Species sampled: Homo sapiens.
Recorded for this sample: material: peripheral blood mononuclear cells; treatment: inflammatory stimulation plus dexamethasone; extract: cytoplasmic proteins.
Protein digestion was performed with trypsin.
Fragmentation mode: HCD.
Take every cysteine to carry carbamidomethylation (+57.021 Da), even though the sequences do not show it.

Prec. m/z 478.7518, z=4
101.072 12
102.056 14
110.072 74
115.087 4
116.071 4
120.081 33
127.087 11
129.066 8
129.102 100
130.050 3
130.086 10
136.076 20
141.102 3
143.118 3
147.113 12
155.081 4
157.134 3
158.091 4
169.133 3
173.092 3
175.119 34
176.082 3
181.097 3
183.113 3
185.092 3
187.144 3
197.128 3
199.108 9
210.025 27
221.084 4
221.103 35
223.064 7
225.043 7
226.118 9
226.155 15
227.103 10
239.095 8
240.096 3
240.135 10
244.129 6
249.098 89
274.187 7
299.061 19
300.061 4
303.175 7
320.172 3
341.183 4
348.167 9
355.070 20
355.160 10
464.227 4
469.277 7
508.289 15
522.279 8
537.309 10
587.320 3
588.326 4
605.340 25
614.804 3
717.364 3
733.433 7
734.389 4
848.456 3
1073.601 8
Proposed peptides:
1. [Gln->pyro-Glu]-QHVPEQHPKDKPSFVR (almost certain, 99%)
Modified residues: cyclisation to pyroglutamate on the N-terminus
Cleavages seen: 10 of 15
Residues whose order the peaks leave open: Q1-H2, E5-H7, P8-K9, S13-F14
Ions assigned: 249.098 b2, 110.072 immonium H, 221.103 a2, 175.119 y1, 120.081 immonium F, 605.340 y5, 226.155 int(PK), 508.289 y4, 102.056 immonium E, 101.072 immonium Q, 227.103 int(PE), 355.160 int(PEQ), 537.309 y9++, 199.108 int(PE-CO), 348.167 b3, 522.279 y13+++, 1073.601 y9, 274.187 y2, 303.175 y5++, 469.277 int(PKDK), 733.433 y6, 244.129 int(KD), 158.091 y1-NH3, 734.389 y12++, 341.183 int(PKD), 717.364 int(PEQHPK), 169.133 int(VP-CO), 185.092 int(PS), 848.456 y7, 197.128 int(VP), 320.172 a3